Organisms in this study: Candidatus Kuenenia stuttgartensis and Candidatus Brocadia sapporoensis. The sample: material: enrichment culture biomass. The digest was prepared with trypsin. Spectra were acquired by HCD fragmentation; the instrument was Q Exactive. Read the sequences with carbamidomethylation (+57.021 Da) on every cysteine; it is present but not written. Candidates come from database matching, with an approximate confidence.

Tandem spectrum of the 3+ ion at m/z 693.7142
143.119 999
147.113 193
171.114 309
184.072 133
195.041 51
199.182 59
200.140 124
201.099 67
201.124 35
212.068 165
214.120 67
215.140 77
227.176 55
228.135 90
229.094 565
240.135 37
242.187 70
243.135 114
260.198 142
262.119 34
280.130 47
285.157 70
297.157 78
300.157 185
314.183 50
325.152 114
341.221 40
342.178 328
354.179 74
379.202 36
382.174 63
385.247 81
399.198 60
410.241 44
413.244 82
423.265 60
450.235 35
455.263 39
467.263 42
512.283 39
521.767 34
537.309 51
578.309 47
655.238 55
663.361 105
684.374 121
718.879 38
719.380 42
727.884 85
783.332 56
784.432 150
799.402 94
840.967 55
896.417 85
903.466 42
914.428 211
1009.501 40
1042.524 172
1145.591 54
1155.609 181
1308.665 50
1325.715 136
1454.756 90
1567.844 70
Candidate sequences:
1) AVNNILEGILKDDFNYIK	99%
Mods: none
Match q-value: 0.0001
Precursor neutral mass: 2078.121 Da
Stretches of unproven order: A1-V2, G8-I9
Interpreted peaks:
m/z 143.119: a2
m/z 229.094: internal NN
m/z 342.178: internal NNI
m/z 171.114: b2
m/z 914.428: y7
m/z 147.113: y1
m/z 300.157: internal LEG
m/z 1155.609: y9
m/z 1042.524: y8
m/z 784.432: y13²⁺
m/z 260.198: y2
m/z 1325.715: y11
m/z 200.140: internal NI-CO
m/z 684.374: y5
m/z 243.135: internal LE
m/z 663.361: y11²⁺
m/z 799.402: y6
m/z 228.135: internal NI
m/z 1454.756: y12
m/z 896.417: y7-H2O
m/z 727.884: y12²⁺
m/z 413.244: internal ILEG
m/z 215.140: internal LE-CO
m/z 285.157: b3
m/z 1567.844: y13
m/z 242.187: y2-H2O
m/z 201.099: internal NN-CO
m/z 214.120: internal VN
m/z 382.174: b4-NH3
m/z 399.198: b4
m/z 423.265: y3
m/z 199.182: internal IL-CO
m/z 840.967: y14²⁺
m/z 227.176: internal IL
m/z 537.309: y4
m/z 578.309: y9²⁺
m/z 719.380: y12-H2O²⁺ iso1
m/z 341.221: internal NIL
m/z 455.263: internal NNIL
m/z 512.283: b5
m/z 718.879: y12-H2O²⁺
m/z 262.119: internal FN
m/z 521.767: y8²⁺